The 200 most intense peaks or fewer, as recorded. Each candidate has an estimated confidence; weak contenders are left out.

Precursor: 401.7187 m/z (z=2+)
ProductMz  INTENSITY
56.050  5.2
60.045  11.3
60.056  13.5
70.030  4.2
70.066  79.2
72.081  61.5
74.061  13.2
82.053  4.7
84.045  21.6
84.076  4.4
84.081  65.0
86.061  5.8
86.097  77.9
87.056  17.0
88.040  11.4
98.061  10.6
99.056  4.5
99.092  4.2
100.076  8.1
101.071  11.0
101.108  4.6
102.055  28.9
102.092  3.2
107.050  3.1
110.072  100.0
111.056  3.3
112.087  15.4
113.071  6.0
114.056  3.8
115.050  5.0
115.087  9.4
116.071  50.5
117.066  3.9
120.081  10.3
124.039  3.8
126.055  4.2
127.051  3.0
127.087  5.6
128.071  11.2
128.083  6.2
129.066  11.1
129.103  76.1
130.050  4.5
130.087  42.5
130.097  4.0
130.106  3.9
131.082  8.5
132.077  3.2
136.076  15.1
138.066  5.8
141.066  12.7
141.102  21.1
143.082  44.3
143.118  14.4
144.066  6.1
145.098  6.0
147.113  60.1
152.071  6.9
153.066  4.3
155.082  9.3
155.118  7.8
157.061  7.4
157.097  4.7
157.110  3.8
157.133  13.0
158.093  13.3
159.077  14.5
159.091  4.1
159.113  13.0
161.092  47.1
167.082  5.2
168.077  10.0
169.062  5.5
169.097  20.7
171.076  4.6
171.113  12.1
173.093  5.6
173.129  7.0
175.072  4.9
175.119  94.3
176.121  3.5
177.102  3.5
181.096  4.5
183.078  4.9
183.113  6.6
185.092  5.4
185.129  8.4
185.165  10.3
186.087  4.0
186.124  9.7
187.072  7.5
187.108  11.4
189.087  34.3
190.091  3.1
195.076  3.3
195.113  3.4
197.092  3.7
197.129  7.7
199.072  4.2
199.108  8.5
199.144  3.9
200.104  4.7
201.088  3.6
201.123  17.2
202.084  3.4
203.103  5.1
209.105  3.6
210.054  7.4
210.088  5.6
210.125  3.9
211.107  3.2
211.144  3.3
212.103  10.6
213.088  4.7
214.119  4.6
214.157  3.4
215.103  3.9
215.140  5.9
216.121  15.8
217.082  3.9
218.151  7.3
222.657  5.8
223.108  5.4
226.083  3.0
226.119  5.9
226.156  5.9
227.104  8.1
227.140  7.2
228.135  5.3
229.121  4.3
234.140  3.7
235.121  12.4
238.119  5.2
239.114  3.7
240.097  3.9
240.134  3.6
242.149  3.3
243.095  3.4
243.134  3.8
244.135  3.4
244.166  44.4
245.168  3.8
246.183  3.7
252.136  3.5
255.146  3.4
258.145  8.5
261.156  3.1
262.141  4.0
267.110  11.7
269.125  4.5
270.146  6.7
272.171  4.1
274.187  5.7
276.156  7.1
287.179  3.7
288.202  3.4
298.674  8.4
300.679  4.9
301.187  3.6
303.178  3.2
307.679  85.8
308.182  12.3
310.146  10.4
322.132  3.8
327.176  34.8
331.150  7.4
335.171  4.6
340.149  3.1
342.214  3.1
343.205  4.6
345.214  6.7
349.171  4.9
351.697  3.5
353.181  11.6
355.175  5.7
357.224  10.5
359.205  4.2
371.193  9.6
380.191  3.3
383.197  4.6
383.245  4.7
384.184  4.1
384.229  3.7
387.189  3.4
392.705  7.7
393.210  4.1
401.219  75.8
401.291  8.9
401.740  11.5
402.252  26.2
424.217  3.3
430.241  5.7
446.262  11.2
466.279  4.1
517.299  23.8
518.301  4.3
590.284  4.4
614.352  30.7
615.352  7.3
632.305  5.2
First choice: STPATTPK
ID confidence: 99%
Alternative assignments: none found
PTMs: none | Molecular formula: C34H59N9O13 | Calculated mass: 801.4232 Da | Precursor mass error: -0.5 ppm | Explained intensity: 30% | Protein: Calponin-homology (CH) domain-containing protein (fln-2, D0VWL6) | Observed mass: 801.423 Da | Stretches of unproven order: S1-T2
Peak assignments: 60.045 a1, 70.066 immonium P, 74.061 immonium T, 84.081 immonium K-NH3, 101.108 immonium K, 129.103 y1-H2O, 130.087 y1-NH3, 147.113 y1, 161.092 a2, 171.076 b2-H2O, 189.087 b2, 190.091 b2+i, 226.156 y2-H2O, 227.140 y2-NH3, 244.166 y2, 245.168 y2+i, 252.136 int. TPA-H2O, 258.145 a3, 270.146 int. TPA, 298.674 y6-H2O^2, 307.679 y6^2, 308.182 y6^2+i, 345.214 y3, 371.193 int. TPAT, 446.262 y4, 517.299 y5, 518.301 y5+i, 614.352 y6, 615.352 y6+i

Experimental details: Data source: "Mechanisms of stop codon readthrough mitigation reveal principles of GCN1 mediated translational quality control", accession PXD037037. The study covers Caenorhabditis elegans and Homo sapiens. Proteins were digested with trypsin. The peptide ions were fragmented by HCD; the mass spectrometer was Q Exactive HF.